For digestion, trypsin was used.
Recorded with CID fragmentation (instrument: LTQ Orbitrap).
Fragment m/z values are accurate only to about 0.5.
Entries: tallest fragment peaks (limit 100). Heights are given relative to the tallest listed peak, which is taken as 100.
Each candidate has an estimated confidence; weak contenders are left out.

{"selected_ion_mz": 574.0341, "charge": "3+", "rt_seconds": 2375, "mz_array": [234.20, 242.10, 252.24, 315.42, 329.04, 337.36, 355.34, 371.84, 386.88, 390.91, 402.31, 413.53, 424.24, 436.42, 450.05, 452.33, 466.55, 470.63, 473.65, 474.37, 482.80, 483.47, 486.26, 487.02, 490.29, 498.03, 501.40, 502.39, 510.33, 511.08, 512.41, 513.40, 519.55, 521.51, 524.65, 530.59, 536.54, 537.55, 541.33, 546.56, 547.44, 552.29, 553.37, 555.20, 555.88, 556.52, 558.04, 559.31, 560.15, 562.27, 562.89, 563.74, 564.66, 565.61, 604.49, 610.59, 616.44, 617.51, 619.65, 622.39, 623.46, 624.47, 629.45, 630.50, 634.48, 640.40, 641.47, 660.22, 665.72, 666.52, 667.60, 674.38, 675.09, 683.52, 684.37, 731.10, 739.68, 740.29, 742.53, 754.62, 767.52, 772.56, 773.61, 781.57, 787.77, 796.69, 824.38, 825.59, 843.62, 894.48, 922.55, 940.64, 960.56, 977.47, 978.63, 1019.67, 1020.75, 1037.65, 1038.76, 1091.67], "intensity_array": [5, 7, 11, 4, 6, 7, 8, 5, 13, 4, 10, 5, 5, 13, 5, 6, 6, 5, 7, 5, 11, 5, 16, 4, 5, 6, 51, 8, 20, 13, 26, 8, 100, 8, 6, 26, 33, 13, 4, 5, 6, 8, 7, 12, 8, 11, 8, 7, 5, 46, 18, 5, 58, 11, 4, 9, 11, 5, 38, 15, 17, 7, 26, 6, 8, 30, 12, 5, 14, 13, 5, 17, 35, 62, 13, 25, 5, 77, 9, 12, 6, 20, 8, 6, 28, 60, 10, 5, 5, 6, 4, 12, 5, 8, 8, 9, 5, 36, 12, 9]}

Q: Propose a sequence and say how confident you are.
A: KLIQSLPPTLKVNRL
Match probability: 99%

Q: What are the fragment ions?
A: 337.36 is b3-H2O, 355.34 is b3, 390.91 is b7++, 402.31 is y3, 483.47 is b4, 501.40 is y4, 502.39 is y4 13C, 519.55 is y9++, 530.59 is b14+++, 546.56 is b10++, 610.59 is b11++ or y11-H2O++, 619.65 is y11++, 629.45 is y5, 630.50 is y5 13C, 660.22 is b12++, 683.52 is b6 or y12++, 740.29 is y13++, 742.53 is y6, 796.69 is y14++, 843.62 is y7, 940.64 is y8, 978.63 is b9, 1037.65 is y9, 1038.76 is y9 13C, 1091.67 is b10

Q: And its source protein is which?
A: Large ribosomal subunit protein eL38 (RPL38, P49167), residues 64 to 78.

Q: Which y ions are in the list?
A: y3, y4, y5, y6, y7, y8, y9, y11, y13 and y14.

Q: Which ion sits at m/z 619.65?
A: That's y11++ at m/z 619.65, in other words the last 11 residues (SLPPTLKVNRL), charge 2+.